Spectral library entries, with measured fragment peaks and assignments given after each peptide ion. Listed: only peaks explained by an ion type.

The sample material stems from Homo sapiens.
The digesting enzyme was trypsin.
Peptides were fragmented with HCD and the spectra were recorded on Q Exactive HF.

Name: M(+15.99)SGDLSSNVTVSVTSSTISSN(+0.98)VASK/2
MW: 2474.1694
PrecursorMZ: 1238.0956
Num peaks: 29
234.145 18 y2
235.074 20 b2
305.182 26 y3
373.170 7 int(SGDL)
404.251 21 y4
407.125 58 b4
492.213 17 a5
502.193 8 b5-H2O
519.278 14 y5
520.213 26 b5
543.244 10 b6-CH4SO
606.312 15 y6
693.342 61 y7
790.311 8 b8-H2O
806.427 16 y8
889.381 11 b9-H2O
890.364 9 b9-NH3
994.503 23 y10
1081.536 34 y11
1090.485 14 b11-NH3
1182.586 57 y12
1281.668 25 y13
1351.668 10 y14-NH3
1368.689 100 y14
1467.739 25 y15
1468.732 26 y15+i
1551.771 10 y16-NH3
1568.802 47 y16
1569.795 70 y16+i
ID confidence: confident